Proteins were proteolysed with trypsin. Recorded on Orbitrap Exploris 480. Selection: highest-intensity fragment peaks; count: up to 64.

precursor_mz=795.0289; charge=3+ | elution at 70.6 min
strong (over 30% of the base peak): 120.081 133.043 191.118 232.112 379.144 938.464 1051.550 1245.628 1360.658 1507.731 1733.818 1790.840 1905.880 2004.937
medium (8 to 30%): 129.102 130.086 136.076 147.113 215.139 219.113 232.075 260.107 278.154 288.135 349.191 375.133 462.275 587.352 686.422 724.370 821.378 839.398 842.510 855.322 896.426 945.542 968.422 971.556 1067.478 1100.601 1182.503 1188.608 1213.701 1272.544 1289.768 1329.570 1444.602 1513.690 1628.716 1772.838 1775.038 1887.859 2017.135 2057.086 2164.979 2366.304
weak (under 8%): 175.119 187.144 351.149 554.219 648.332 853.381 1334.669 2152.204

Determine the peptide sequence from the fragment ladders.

With a charge of 3+, the precursor at m/z 795.0289 amounts to 2382.065 Da as a neutral molecule.

y series, read from the C-terminus, starting from water plus a proton (19.018):
y1 147.113: +128.095 = K
y2 278.154: +131.041 = M
y3 349.191: +71.037 = A
y4 462.275: +113.084 = L/I
y6 724.370: +262.095 = possibly D + F, or M + M (order not shown)
y7 839.398: +115.028 = D
y8 938.464: +99.066 = V
y9 1051.550: +113.086 = L/I
y10 1188.608: +137.058 = H
y11 1245.628: +57.020 = G
y12 1360.658: +115.030 = D
y13 1507.731: +147.073 = F
y15 1733.818: +226.087 = possibly E + P (order not shown)
y16 1790.840: +57.022 = G
y17 1905.880: +115.040 = D
y18 2004.937: +99.057 = V
y19 2164.979: +160.042 = C(+57.02)
Remainder from the last y ion to MH+: 218.09 = possibly A + F (order not shown)

The b ions, taken from the N-terminus, build up from a proton (1.007):
b2 219.113: +218.106 = possibly A + F (order not shown)
b3 379.144: +160.031 = C(+57.02)

Together the steps give [218.106 Da]C[Carbamidomethyl]VDG[226.087 Da]FDGHLVD[262.095 Da]LAMK, with each open stretch written as its mass. I and L are not distinguished.

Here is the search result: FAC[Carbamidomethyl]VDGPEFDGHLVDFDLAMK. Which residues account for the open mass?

218.106 Da is FA, whose residues add up to 218.106.
226.087 Da is PE, whose residues add up to 226.095.
262.095 Da is FD, whose residues add up to 262.095.
Whole peptide: calculated 2382.066 Da, measured 2382.065.

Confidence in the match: 99%
Peaks accounted for:
  1790.840 y16
  120.081 immonium F
  1905.880 y17
  133.043 immonium C(cam)
  232.112 internal C[Carbamidomethyl]V-CO
  379.144 b3
  2004.937 y18
  1733.818 y15
  191.118 a2
  1245.628 y11
  938.464 y8
  1360.658 y12
  1051.550 y9
  1507.731 y13
  839.398 y7
  147.113 y1
  129.102 y1-H2O
  278.154 y2
  219.113 b2
  462.275 y4
  2164.979 y19
  1188.608 y10
  724.370 y6
  349.191 y3
  1887.859 y17-H2O
  375.133 internal C[Carbamidomethyl]VD
  260.107 internal C[Carbamidomethyl]V
  232.075 internal AC[Carbamidomethyl]
  130.086 y1-NH3
  1772.838 y16-H2O
  351.149 a3
Probable second peptide in the scan: DHAETPGIFENAEEGVVGEIIR, charge 3, m/z 794.72; its peaks: y1 175.119, b5 554.219, y5 587.352, y6 686.422, b8 821.378, y8 842.510, y9 971.556, y10 1100.601